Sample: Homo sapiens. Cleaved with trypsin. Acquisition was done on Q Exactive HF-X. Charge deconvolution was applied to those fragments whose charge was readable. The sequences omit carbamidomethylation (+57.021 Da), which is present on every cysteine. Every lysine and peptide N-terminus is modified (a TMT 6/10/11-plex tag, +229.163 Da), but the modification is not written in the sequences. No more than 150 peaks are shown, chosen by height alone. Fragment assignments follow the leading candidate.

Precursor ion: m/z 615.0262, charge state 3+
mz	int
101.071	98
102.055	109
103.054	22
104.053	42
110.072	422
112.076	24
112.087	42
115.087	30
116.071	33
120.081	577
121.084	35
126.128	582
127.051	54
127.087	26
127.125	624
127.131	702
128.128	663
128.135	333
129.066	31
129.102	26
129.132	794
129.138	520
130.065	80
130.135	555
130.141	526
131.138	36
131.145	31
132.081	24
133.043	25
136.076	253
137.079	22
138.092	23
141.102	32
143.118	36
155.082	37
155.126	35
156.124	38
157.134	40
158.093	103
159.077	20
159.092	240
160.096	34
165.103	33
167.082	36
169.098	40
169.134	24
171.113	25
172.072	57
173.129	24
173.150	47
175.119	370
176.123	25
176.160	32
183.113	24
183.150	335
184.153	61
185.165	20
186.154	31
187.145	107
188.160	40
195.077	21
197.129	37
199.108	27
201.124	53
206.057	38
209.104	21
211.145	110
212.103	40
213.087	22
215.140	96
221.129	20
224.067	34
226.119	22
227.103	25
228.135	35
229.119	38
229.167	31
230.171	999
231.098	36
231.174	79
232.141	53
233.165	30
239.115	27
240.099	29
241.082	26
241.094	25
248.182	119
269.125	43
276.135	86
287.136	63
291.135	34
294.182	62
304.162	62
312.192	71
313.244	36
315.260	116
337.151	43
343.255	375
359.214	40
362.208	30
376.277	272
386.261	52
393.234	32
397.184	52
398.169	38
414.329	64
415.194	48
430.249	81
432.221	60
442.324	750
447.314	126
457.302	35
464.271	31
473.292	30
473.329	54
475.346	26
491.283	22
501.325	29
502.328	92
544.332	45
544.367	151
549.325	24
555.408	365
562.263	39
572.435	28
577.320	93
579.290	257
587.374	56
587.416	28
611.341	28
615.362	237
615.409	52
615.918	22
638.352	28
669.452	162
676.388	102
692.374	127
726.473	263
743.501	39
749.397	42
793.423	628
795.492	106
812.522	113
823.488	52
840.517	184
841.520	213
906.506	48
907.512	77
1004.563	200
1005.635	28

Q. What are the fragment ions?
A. intact tag = 230.171; reporter = 129.132; b2+ = 442.324; reporter = 127.131; reporter = 128.128; y6+ = 793.423; reporter = 127.125; reporter = 126.128; imm. F = 120.081; reporter = 130.135; reporter = 130.141; reporter = 129.138; b1+ = 343.255; y1+ = 175.119; b3+ = 555.408; int. PI-CO = 183.150; reporter = 128.135; b5+ = 726.473; y4+ = 579.290; b6+ = 840.517; b4+ = 669.452; y5+ = 692.374; a1+ = 315.260; a6+ = 812.522; int. PI = 211.145; imm. E = 102.055; int. IT-CO = 187.145; y1-NH3+ = 158.093; imm. Q = 101.071; int. IT = 215.140; int. FQ = 276.135; intact tag 13C = 231.174; int. PIT = 312.192; a2+ = 414.329; y2-NH3+ = 287.136; y2+ = 304.162; int. PIT-H2O = 294.182; int. PI-CO 13C = 184.153; y3+ = 432.221; int. NG = 172.072; b6-NH3+ = 823.488; y7+ = 906.506; y3-NH3+ = 415.194; int. GNP = 269.125; imm. R-NH3 = 112.087; int. NP = 212.103; y4-NH3+ = 562.263; int. IT-H2O = 197.129; reporter = 131.138; int. IN = 228.135; imm. F 13C = 121.084; reporter = 131.145; int. TIF = 362.208; y1+ 13C = 176.123

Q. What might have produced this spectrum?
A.
- LVINGNPITIFQER (prob. 0.99)

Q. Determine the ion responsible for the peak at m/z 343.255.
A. The m/z 343.255 peak is b1+, meaning the first residue (L), charge 1+.